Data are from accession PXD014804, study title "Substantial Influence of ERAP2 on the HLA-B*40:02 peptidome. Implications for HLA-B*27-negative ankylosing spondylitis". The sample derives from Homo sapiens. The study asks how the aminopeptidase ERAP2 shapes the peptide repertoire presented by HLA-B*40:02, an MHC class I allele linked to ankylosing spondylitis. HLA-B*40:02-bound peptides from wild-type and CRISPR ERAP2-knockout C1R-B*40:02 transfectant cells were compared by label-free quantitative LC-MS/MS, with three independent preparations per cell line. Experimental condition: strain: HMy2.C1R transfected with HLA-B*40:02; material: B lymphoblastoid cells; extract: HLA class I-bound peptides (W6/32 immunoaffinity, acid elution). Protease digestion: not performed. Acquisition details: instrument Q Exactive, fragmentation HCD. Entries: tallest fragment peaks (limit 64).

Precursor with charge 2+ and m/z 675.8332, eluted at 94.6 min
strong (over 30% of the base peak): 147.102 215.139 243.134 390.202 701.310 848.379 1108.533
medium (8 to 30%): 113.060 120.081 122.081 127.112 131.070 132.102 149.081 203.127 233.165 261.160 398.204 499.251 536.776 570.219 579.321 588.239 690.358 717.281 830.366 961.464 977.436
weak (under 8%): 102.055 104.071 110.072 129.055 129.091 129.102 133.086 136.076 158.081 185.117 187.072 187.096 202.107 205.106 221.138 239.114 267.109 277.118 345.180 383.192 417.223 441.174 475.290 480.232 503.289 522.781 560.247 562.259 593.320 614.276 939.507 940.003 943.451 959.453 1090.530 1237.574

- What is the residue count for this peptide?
  Length: 11 residues.

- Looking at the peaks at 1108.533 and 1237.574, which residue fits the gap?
  Observed 129.041, residue mass 129.043, matched to glutamate (E).

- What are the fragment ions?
  132.102: y1
398.204: y3
499.251: y4
614.276: y5
701.310: y6
848.379: y7
961.464: y8
1108.533: y9
1237.574: y10
243.134: b2
390.202: b3
503.289: b4
1090.530: b9
830.366: y7-18
943.451: y8-18
215.139: a2
475.290: a4
233.165: FI-28 internal
239.114: TH internal
261.160: FI internal
267.109: HE internal
277.118: EF internal
441.174: SDTH internal
102.055: Imm-E
110.072: Imm-H
120.081: Imm-F

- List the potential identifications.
  IEFIFSDTHEL
Confidence: confident
Competing matches: none